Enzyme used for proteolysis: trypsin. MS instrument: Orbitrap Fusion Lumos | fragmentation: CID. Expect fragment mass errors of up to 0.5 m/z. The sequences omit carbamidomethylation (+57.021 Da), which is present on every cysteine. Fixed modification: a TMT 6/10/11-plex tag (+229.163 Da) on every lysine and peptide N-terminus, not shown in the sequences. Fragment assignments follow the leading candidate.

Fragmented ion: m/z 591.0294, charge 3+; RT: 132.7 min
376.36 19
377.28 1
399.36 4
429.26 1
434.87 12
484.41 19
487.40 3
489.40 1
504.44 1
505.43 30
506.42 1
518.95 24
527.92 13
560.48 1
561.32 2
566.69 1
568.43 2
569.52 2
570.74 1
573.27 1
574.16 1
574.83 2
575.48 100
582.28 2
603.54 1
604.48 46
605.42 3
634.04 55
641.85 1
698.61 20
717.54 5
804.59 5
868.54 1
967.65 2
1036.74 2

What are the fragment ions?
- y1, 376.36
- y1 13C, 377.28
- b6++, 399.36
- b7++, 434.87
- b8++, 484.41
- y2-H2O, 487.40
- y2, 505.43
- y2 13C, 506.42
- b9-H2O++, 518.95
- b9++, 527.92
- b10-H2O++, 575.48
- y3, 604.48
- y3 13C, 605.42
- b11++, 634.04
- b12++, 698.61
- y4, 717.54
- y5, 804.59
- b7, 868.54
- b8, 967.65
- b9-H2O, 1036.74

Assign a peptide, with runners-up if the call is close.
TPVQAAAVSIVEK - 0.99

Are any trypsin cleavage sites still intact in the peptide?
No, none.